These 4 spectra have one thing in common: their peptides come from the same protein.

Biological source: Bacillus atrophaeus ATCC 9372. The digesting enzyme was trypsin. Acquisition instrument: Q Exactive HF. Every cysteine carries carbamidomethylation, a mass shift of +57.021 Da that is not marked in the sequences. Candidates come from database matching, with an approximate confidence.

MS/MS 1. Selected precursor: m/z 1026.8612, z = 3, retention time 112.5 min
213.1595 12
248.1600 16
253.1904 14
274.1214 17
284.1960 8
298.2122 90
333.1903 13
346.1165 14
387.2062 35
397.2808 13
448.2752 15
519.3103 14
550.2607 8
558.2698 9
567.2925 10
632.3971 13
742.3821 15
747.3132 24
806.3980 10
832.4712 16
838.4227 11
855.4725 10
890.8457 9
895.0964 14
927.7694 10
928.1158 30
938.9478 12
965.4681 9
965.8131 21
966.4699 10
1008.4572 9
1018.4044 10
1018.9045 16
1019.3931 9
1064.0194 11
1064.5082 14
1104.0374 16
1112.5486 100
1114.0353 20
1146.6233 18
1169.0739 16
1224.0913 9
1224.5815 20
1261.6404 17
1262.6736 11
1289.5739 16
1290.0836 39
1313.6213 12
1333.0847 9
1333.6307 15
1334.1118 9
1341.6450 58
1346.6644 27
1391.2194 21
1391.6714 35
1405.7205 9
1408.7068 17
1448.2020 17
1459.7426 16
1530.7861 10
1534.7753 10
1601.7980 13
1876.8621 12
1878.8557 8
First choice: AILVGCQLPHISDEHFDNSLAELASLTK (99%)
Ions assigned:
213.1595,int. LV
248.1600,y2
298.2122,b3
346.1165,int. GCQ
397.2808,b4
448.2752,y4
519.3103,y5
550.2607,int. PHISD
632.3971,y6
742.3821,b7
832.4712,y8
855.4725,b8
938.9478,y17^2+
1064.0194,y19^2+
1104.0374,y20-17^2+
1112.5486,y20^2+
1146.6233,y11
1169.0739,y21^2+
1224.0913,b22^2+
1224.5815,y22-17^2+
1261.6404,y12
1341.6450,y24^2+
1408.7068,y13
1876.8621,y17

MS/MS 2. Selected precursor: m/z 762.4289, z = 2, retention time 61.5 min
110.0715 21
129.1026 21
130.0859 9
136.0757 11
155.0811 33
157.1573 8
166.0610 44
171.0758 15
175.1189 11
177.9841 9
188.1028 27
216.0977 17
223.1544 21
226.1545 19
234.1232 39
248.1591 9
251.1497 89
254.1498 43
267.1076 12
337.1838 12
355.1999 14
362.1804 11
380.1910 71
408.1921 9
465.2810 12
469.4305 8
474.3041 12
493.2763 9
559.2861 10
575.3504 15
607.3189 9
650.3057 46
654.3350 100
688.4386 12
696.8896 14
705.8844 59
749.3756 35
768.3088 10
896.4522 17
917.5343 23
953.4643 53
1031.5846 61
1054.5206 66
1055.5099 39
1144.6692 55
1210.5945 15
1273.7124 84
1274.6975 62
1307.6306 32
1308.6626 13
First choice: IHEINTQLTVVTR (99%)
Ions assigned:
110.0715,imm H
175.1189,y1
223.1544,a2
251.1497,b2
362.1804,b3-18
380.1910,b3
465.2810,a4
474.3041,y4
493.2763,b4
575.3504,y5
607.3189,b5
688.4386,y6
696.8896,y12-18^2+
705.8844,y12^2+
917.5343,y8
1031.5846,y9
1144.6692,y10
1273.7124,y11

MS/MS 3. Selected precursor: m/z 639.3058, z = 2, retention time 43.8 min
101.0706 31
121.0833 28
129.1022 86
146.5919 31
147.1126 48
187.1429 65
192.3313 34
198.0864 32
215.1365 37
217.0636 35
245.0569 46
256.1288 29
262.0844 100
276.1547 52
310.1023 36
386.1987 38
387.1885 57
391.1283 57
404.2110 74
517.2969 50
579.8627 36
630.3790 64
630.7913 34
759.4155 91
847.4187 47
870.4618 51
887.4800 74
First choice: M[+15.9949]NEQELIQEK (99%)
Ions assigned:
101.0706,imm Q
129.1022,y1-18
147.1126,y1
198.0864,b2-64
245.0569,b2-17
262.0844,b2
276.1547,y2
386.1987,y3-18
387.1885,y3-17
391.1283,b3
404.2110,y3
517.2969,y4
630.3790,y5
630.7913,precursor-17^2+
759.4155,y6
870.4618,y7-17
887.4800,y7

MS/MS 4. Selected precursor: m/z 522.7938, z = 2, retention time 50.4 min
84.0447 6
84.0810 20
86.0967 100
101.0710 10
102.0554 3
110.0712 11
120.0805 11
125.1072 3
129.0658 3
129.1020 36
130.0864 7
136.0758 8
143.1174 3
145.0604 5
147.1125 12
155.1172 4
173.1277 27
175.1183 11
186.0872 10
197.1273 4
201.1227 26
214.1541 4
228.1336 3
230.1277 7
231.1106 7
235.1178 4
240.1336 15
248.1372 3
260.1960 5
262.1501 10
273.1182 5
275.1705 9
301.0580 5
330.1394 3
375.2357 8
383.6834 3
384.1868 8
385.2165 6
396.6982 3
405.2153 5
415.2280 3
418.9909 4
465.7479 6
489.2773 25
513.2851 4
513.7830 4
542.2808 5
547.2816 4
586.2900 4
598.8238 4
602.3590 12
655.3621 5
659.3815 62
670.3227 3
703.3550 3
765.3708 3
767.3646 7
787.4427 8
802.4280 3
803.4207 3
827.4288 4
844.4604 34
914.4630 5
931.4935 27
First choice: LSGQGINLSR (99%)
Ions assigned:
84.0447,imm Q-17
86.0967,imm L/I
101.0710,imm Q
145.0604,int. SG
173.1277,a2
175.1183,y1
186.0872,int. GQ
201.1227,b2
228.1336,int. IN
240.1336,b3-18
262.1501,y2
273.1182,int. SGQ
330.1394,int. SGQG
375.2357,y3
385.2165,y7-18^2+
489.2773,y4
513.7830,precursor-18^2+
602.3590,y5
659.3815,y6
787.4427,y7
827.4288,y8-17
844.4604,y8
914.4630,y9-17
931.4935,y9

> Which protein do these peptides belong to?
GTPase HflX (hflX, A0ABN3Z9Y5).

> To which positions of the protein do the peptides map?
MNEQELIQEK (1-10), AILVGCQLPHISDEHFDNSLAELASLTK (11-38), LSGQGINLSR (139-148), IHEINTQLTVVTR (174-186).

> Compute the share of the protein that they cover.
Residue count: 61 covered of 420 total (15%).